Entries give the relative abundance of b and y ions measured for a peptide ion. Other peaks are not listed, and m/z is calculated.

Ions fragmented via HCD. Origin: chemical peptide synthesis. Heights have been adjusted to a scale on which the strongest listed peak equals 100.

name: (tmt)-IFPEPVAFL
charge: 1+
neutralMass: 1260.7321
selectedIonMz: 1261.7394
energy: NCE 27
mz_array: [343.254,490.323,546.329,716.418,772.424,813.471,912.539,919.492,983.576,1130.645]
intensity_array: [40,100,32,79,39,10,47,37,43,31]
ion: ["b1","b2","y5","b4","y7","b5","b6","y8","b7","b8"]

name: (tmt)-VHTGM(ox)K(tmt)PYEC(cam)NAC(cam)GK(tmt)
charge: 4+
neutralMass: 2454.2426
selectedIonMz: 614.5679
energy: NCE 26
mz_array: [297.168,312.687,332.686,376.276,376.892,386.205,433.297,463.597,466.298,469.723,506.611,559.955,564.834,593.328,597.969,621.648,663.991,664.365,674.992,694.892,759.413,778.408,839.428,896.450,931.968,938.439]
intensity_array: [26,3,8,10,10,5,77,8,5,5,18,18,28,87,72,100,5,21,21,8,15,8,8,18,28,3]
ion: ["y3^2","b4^2","y4^2","y1","b6^3","b5^2","y2","b8^3","b2","y6^2","b9^3","b10^3","b6^2","y3","b11^3","b12^3","y13^3","y4","b13^3","b8^2","b9^2","y5","b10^2","b11^2","b12^2","y6"]

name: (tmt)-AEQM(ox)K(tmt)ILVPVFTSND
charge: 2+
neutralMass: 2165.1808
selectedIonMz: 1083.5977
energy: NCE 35
mz_array: [248.088,301.207,335.120,430.250,436.167,558.308,583.236,644.889,694.423,705.344,742.949,779.357,792.483,866.018,878.425,1062.602,1175.686,1288.770,1387.838]
intensity_array: [15,10,11,15,6,10,8,100,100,2,5,18,16,5,2,5,10,15,15]
ion: ["y2","b1","y3","b2","y4","b3","y5","b7^2","b8^2","b4","b9^2","y7","b10^2","b11^2","y8","b5","b6","b7","b8"]

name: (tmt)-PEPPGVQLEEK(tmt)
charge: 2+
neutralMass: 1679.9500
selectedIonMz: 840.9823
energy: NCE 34
mz_array: [327.223,376.276,456.266,505.318,553.318,564.827,613.353,634.361,707.393,747.445,806.461,875.504,934.520,974.572,1031.593,1047.604,1128.646,1176.646,1225.699,1305.689]
intensity_array: [2,21,100,14,8,4,32,7,4,7,6,7,3,2,5,2,9,3,33,2]
ion: ["b1","y1","b2","y2","b3","y8^2","y9^2","y3","b5","y4","b6","y5","b7","y6","y7","b8","y8","b9","y9","b10"]

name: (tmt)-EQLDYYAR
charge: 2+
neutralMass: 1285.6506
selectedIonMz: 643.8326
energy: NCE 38
mz_array: [175.119,246.156,359.213,409.219,487.271,572.283,600.355,687.310,715.382,800.394,878.446,928.452,1041.509,1112.546]
intensity_array: [66,7,22,6,24,81,13,7,100,7,34,13,13,10]
ion: ["y1","y2","b1","y3","b2","y4","b3","y5","b4","y6","b5","y7","b6","b7"]

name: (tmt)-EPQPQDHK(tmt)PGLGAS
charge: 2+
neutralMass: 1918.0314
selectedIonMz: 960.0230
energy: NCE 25
mz_array: [347.193,359.213,501.267,584.324,668.365,709.893,758.420,780.920,786.930,809.435,843.472,858.525,871.983,907.502,924.462,995.584,1061.521,1110.610,1335.722,1418.779,1560.833]
intensity_array: [2,65,55,25,16,66,6,100,6,7,25,18,10,39,93,83,11,4,22,33,24]
ion: ["y4","b1","y6","b3","y11^2","b8^2","b9^2","y13^2","b10^2","b5","b11^2","y7","b12^2","b13^2","b6","y8","b7","y9","y11","b8","y13"]

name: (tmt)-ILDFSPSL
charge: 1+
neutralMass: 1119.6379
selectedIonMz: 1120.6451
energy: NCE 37
mz_array: [219.134,316.187,343.254,403.219,456.338,571.365,718.434,805.466]
intensity_array: [2,7,45,1,17,100,16,10]
ion: ["y2","y3","b1","y4","b2","b3","b4","b5"]

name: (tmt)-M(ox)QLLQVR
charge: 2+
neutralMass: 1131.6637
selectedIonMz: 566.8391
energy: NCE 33
mz_array: [175.119,274.187,377.206,402.246,505.264,515.330,618.348,628.414,731.432,756.473,859.491,958.559]
intensity_array: [100,7,14,8,14,11,26,12,19,27,24,8]
ion: ["y1","y2","b1","y3","b2","y4","b3","y5","b4","y6","b5","b6"]

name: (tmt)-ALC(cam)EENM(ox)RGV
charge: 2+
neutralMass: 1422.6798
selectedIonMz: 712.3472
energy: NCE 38
mz_array: [118.086,175.108,301.207,331.209,414.291,574.322,592.287,625.297,653.808,703.365,721.330,832.407,946.450,1010.403,1123.487]
intensity_array: [2,13,100,30,65,49,11,12,4,95,7,78,78,6,10]
ion: ["y1","y2","b1","y3","b2","b3","y5","b8^2","b9^2","b4","y6","b5","b6","y8","y9"]

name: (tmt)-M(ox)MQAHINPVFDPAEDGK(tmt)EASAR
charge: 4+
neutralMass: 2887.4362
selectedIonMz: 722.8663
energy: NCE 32
mz_array: [175.119,377.206,404.225,422.704,474.277,479.246,508.246,531.791,536.267,584.794,606.646,631.831,634.328,636.305,644.660,680.357,707.342,707.862,728.041,737.870,765.376,811.405,844.401,860.939,909.465,947.547,957.485,966.487,971.455,1023.029,1062.574,1071.528,1359.707,1474.734,1621.802]
intensity_array: [3,4,3,44,24,13,1,3,30,5,5,1,7,4,1,100,44,4,2,8,12,25,8,6,51,4,5,32,2,9,1,3,5,2,1]
ion: ["y1","b1","y4","b5^2","y7^2","b6^2","b2","y8^2","b7^2","b8^2","y15^3","y10^2","b9^2","b3","y16^3","y11^2","b4","b10^2","y18^3","y12^2","b11^2","y13^2","b5","y14^2","y15^2","y7","b6","y16^2","b15^2","y17^2","y8","b7","y11","y12","y13"]

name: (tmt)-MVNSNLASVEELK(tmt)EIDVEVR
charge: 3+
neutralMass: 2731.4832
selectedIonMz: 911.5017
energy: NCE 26
mz_array: [175.119,274.187,361.211,460.279,502.298,617.325,665.401,729.922,730.409,775.397,794.443,859.452,887.493,888.481,923.012,937.526,959.518,1002.048,1036.575,1058.590,1080.091,1116.103,1137.113,1165.638,1186.647,1230.159,1279.693,1403.704]
intensity_array: [19,48,11,7,65,5,9,10,16,6,4,15,15,10,6,8,6,14,6,13,6,100,11,7,13,62,20,7]
ion: ["y1","y2","b1","b2","y4","y5","y9^2","y10^2","y6","b5","y11^2","y7","y13^2","b6","y14^2","b13^2","b7","b14^2","y16^2","b15^2","y17^2","b16^2","y18^2","b17^2","y19^2","b18^2","b19^2","b11"]